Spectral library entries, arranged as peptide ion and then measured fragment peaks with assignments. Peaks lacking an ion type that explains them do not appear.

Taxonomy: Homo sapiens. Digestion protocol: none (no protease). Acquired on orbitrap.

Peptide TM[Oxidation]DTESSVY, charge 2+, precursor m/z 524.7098
<peaks>
74.060: 6% "a1"
84.045: 4% "imm. E-H2O"
102.055: 5% "imm. E"
136.076: 78% "imm. Y"
182.081: 100% "y1"
249.090: 12% "b2"
281.149: 3% "y2"
346.110: 2% "b3-H2O"
364.118: 12% "b3"
447.156: 8% "b4-H2O"
465.164: 14% "b4"
576.197: 10% "b5-H2O"
594.205: 15% "b5"
663.230: 6% "b6-H2O"
768.271: 2% "b7"
</peaks>
Certainty: 99%